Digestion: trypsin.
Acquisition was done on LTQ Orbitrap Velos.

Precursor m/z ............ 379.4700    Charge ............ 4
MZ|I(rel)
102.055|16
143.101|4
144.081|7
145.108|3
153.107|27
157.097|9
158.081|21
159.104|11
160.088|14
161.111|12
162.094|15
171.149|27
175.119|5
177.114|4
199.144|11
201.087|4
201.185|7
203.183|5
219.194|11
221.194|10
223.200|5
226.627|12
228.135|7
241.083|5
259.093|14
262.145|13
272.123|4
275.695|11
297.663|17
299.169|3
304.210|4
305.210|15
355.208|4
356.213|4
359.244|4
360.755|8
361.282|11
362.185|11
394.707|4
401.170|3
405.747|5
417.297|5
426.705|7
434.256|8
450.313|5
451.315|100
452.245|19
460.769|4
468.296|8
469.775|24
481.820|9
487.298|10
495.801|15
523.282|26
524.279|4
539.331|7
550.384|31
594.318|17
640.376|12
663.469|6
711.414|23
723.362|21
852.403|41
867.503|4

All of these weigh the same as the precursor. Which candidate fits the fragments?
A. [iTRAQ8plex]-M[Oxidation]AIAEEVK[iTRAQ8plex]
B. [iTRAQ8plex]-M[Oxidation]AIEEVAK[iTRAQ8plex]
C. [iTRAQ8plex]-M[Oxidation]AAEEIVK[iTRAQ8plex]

[iTRAQ8plex]-M[Oxidation]AAEEIVK[iTRAQ8plex], choice C. The b and y ion matches total 5 for A, 3 for B and 9 for C.

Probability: 99%
Peak annotations: {"102.055": "Imm-E", "272.123": "int AAE", "275.695": "y(2)++", "305.210": "whole tag", "451.315": "y(1)", "452.245": "b(1)", "523.282": "b(2)", "550.384": "y(2)", "594.318": "b(3)", "663.469": "y(3)", "723.362": "b(4)", "852.403": "b(5)"}